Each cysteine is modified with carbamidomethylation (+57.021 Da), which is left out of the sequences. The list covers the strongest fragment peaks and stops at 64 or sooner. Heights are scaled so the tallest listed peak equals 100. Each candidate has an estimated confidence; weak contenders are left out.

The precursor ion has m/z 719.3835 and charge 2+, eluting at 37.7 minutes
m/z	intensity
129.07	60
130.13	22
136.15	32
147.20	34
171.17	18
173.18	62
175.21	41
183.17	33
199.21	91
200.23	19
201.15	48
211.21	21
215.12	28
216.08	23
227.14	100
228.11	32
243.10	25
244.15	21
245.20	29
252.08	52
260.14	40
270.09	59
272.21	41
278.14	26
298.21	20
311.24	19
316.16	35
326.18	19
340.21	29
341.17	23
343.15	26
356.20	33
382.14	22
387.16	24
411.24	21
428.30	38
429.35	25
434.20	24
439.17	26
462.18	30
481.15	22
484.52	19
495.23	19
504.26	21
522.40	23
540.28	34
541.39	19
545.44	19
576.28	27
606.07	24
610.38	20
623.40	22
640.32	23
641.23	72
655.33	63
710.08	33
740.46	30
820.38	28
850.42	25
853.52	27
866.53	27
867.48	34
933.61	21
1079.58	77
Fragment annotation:
m/z 147.20: y1
m/z 504.26: y4
m/z 641.23: y5
m/z 740.46: y6
m/z 853.52: y7
m/z 1079.58: y9
m/z 540.28: y9++
m/z 201.15: b2
m/z 129.07: y1-H2O
m/z 243.10: y2-NH3
m/z 623.40: y5-H2O
m/z 183.17: b2-H2O
m/z 270.09: b3-H2O
m/z 173.18: a2
m/z 260.14: y2 or a3
m/z 710.08: parent-H2O++
Peptide call: LSSAPEIVHEDLK (99%)
Modifications: none | Formula: C63H104N16O22 | Error: +0.9 ppm | Cleavages seen: 7 of 12 | Measured neutral mass: 1436.752 Da | Order taken from the database: L1-S2, S3-A4, P5-E6, E10-L12

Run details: This one is from Homo sapiens. The sample: run type: fraction series; strain: HCCLM3; material: cultured cells; health: hepatocellular carcinoma; medium: DMEM with 10% fetal bovine serum; extract: whole-cell lysate tryptic peptides, high-pH reversed-phase fractionated; fraction: 3. The peptides come from proteins digested with trypsin. Spectra were acquired by HCD fragmentation; the instrument was Q Exactive HF. Fragments were measured at unit resolution, so match them within 0.5 m/z.